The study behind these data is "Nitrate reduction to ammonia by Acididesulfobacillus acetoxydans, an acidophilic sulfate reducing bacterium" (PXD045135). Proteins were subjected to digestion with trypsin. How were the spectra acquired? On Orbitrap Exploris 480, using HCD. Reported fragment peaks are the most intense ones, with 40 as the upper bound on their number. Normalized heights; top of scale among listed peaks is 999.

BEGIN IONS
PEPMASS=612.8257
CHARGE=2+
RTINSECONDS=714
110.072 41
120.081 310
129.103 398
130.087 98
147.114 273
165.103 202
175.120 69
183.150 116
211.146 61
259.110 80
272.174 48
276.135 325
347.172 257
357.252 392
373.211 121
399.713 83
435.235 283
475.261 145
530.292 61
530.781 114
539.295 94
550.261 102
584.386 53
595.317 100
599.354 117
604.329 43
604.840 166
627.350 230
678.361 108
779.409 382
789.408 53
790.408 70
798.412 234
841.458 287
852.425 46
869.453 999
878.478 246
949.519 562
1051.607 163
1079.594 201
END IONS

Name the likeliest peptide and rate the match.
FQAVTKDYPR
Posterior probability: 0.99
Other candidates: none

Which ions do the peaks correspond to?
120.081 = imm. F, 175.120 = y1, 259.110 = b2-NH3, 272.174 = y2, 276.135 = b2, 347.172 = b3, 435.235 = y3, 475.261 = y8^2+, 530.292 = y9-H2O^2+, 530.781 = y9-NH3^2+, 539.295 = y9^2+, 550.261 = y4, 678.361 = y5, 779.409 = y6, 790.408 = b7, 878.478 = y7, 949.519 = y8
Likely also present: RILEDNGAPIK, 2+, precursor 613.35. Ions: 147.114 = y1, 357.252 = y3, 599.354 = y6, 627.350 = b5, 798.412 = b7, 869.453 = b8, 1079.594 = b10